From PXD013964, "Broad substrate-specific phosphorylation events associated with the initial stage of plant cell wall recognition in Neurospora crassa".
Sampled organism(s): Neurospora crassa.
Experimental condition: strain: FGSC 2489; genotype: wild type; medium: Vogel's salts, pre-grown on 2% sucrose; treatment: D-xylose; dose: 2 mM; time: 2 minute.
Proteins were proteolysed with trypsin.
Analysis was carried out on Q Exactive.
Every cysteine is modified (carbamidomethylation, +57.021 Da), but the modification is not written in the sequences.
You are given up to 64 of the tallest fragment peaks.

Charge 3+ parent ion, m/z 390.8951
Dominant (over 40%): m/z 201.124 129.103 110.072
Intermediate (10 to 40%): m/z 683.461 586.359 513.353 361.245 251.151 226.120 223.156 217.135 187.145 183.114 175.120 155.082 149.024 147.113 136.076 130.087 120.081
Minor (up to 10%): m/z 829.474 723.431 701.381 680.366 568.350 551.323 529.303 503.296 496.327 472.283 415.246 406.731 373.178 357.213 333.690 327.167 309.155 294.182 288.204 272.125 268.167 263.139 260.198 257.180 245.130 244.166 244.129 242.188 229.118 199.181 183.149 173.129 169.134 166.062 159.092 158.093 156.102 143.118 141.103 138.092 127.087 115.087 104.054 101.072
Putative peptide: DLIKDPQTLK (very strong)
PTMs: none
Molecular formula: C52H91N13O17
Theoretical neutral mass: 1169.6656 Da
Error: -1.8 ppm
Bond coverage: 7 of 9
Protein match: Fumarylacetoacetate hydrolase (NCU07506, V5INW5)
Residues: 192-201
Taxon: Neurospora crassa
Observed mass: 1169.663 Da
Order not shown by the fragments: D1-L2, P6-Q7
Interpreted peaks:
  101.072 Imm-Q
  129.103 y1-H2O
  130.087 y1-NH3
  147.113 y1
  201.124 a2
  229.118 b2
  242.188 y2-H2O
  260.198 y2
  309.155 internal PQT-H2O
  327.167 internal PQT
  357.213 internal IKD
  361.245 y3
  406.731 y7-NH3++
  415.246 y7++
  472.283 y4-NH3
  568.350 y5-H2O
  586.359 y5
  701.381 y6
  829.474 y7